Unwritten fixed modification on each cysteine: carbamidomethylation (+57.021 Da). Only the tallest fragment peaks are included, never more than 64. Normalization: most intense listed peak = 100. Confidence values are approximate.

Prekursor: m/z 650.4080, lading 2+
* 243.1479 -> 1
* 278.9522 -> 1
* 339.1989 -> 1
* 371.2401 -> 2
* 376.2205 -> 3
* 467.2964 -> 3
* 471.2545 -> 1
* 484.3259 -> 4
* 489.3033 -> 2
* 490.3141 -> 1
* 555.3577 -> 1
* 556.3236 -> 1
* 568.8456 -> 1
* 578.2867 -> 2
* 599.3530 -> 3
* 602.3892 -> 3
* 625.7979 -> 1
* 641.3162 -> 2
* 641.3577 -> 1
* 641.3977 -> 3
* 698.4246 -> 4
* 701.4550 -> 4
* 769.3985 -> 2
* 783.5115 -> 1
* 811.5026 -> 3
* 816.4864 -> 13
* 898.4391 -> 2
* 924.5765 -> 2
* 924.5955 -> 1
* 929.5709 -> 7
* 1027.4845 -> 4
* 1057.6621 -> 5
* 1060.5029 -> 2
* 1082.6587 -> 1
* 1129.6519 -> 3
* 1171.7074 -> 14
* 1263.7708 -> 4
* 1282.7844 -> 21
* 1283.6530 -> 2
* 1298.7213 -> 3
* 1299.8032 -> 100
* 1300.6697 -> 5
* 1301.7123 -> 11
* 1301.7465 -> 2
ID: KNKIDVILGTAK [confident]
Molecular formula: C58H106N16O17
Theoretical neutral mass: 1298.7922 Da
Bonds covered: 9 of 11
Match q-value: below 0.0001
Source protein: Dihydrolipoyl dehydrogenase (lpdA, A0A3M7TG06)
Residues: 102-113
Protein's organism: Chryseobacterium nematophagum
Order taken from the database: G9-T10, A11-K12
Peak assignments: {"243.1479": "b2+", "371.2401": "b3+", "376.2205": "y4+", "467.2964": "b4-NH3+", "471.2545": "int NKID", "484.3259": "b4+", "489.3033": "y5+", "568.8456": "b11-NH3++", "599.3530": "b5+", "602.3892": "y6+", "641.3977": "prec-H2O++", "698.4246": "b6+", "701.4550": "y7+", "783.5115": "a7+", "811.5026": "b7+", "816.4864": "y8+", "924.5955": "b8+", "929.5709": "y9+", "1057.6621": "y10+", "1082.6587": "b10+", "1171.7074": "y11+", "1299.8032": "prec+"}

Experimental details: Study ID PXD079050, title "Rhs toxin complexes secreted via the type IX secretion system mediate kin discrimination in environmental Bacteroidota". Organism: Chryseobacterium nematophagum. Recorded for this sample: material: culture supernatant (secreted proteins); time: overnight culture; extract: TCA precipitation. Digest: trypsin. Acquired on timsTOF HT.